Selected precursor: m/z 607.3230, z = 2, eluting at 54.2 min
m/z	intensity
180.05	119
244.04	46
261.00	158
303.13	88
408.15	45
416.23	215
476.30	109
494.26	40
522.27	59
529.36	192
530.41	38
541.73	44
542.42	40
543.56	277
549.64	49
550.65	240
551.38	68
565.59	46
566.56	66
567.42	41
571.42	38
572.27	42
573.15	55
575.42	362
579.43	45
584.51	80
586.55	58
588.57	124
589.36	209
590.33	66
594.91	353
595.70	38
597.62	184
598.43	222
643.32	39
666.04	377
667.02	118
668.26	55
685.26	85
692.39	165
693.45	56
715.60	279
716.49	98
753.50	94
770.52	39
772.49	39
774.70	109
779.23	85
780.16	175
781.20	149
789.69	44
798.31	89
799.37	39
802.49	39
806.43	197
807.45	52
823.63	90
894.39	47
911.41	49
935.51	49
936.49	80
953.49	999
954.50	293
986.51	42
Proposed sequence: IM(+15.99)FNYIIQR (0.99)
Theoretical neutral mass: 1212.6325 Da; Mass error: -0.9 ppm; Share of listed intensity explained: 41%; Measured neutral mass: 1212.631 Da; Order not shown by the fragments: I1-M2, Q8-R9
Peak annotations: b2 261.00; y2 303.13; b3 408.15; y3 416.23; a4 494.26; b4 522.27; y4 529.36; y4 13C 530.41; precursor-H2O²⁺ 598.43; b5 685.26; y5 692.39; y5 13C 693.45; b6 798.31; b6 13C 799.37; y6 806.43; y6 13C 807.45; b7-NH3 894.39; b7 911.41; y7-H2O 935.51; y7-NH3 936.49; y7 953.49; y7 13C 954.50

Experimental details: Peptides were produced with trypsin as the protease. Instrument used: LTQ Orbitrap Velos. Fragmentation used: CID. Expect fragment mass errors of up to 0.5 m/z.